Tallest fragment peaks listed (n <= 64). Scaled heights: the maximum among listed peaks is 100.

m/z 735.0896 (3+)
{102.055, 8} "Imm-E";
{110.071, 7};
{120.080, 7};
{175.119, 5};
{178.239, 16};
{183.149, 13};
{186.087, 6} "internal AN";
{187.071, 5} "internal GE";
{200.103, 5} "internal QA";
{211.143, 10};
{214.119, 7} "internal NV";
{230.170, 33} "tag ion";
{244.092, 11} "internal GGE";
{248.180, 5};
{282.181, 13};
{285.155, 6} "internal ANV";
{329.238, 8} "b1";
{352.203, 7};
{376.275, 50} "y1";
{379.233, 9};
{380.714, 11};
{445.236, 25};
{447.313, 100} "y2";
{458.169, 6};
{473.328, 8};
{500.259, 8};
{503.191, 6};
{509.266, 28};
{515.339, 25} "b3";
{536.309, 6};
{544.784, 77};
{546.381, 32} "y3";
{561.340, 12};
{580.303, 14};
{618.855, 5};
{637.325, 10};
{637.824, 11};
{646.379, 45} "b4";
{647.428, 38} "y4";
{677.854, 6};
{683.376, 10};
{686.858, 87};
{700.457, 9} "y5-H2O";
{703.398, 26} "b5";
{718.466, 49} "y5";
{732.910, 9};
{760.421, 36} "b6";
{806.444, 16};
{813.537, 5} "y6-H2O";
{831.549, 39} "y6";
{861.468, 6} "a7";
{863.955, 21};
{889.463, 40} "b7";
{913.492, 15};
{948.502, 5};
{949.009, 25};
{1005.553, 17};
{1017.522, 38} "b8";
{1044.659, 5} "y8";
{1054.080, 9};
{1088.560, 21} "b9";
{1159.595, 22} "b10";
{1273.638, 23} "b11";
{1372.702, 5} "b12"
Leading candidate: (+229.16)-VSVMGGEQAANVLATVAK(+229.16)
How sure: 99%
Other contenders: none
Modified residues: a TMT 6/10/11-plex tag on the N-terminus and a TMT 6/10/11-plex tag on K18 | Elemental formula: C90[13C]8H169N23[15N]2O29S | Theoretical neutral mass: 2202.2448 Da | Precursor error: +1.0 ppm | Backbone bonds with an ion: 16 of 17 | Source protein: methylcrotonoyl-CoA carboxylase (MCCC2, A0ABI8ABF5) | Protein positions: 512-529 | Species: Felis catus | Stretches of unproven order: S2-V3

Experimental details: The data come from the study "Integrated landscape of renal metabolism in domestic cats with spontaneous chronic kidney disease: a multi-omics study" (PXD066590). Derived from Felis catus. The proteins had been digested by trypsin. The mass spectrometer used for acquisition was Orbitrap Fusion Lumos.